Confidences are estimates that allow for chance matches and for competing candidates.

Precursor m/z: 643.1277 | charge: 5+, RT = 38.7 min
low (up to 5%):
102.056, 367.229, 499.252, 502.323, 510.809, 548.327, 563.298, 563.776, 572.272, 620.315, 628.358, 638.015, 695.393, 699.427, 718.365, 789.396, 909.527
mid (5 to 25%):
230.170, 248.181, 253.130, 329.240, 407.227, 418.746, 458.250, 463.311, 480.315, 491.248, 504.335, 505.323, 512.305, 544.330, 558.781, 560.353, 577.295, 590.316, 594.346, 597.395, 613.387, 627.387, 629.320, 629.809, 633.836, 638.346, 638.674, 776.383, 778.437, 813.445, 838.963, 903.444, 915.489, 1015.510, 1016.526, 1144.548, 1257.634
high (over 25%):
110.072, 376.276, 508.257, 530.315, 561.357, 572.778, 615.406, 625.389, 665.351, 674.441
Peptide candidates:
1. [+229.1629]-TC[+57.0215]VADENAENC[+57.0215]DK[+229.1629]SIHTLFGDK[+229.1629] - probable, 90%
PTMs: a TMT 6/10/11-plex tag on the N-terminus, carbamidomethylation on C2, carbamidomethylation on C11, a TMT 6/10/11-plex tag on K13 and a TMT 6/10/11-plex tag on K22
Formula: C127[13C]12H222N33[15N]3O46S2
Calculated monoisotopic mass: 3210.5894 Da
Share of listed intensity explained: 20%
Order not fixed by the main ion series: T1-C2, A4-D5, E6-H16, T17-L18, G20-D21
Assigned peaks: y3-H2O+ at 530.315; y1+ at 376.276; imm. H at 110.072; whole tag at 230.170; b2+ at 491.248; b3+ at 590.316; b5+ at 776.383; y4+ at 695.393; imm. E at 102.056; y3+ at 548.327; y6+ at 909.527

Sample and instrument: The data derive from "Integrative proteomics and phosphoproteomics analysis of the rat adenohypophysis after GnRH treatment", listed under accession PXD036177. Material from Rattus norvegicus was analysed. Experimental condition: material: adenohypophysis; multiplexed conditions: negative control and GnRH (gonadorelin) treated. The protein sample was treated with trypsin for digestion. Data were collected with HCD fragmentation on Q Exactive HF.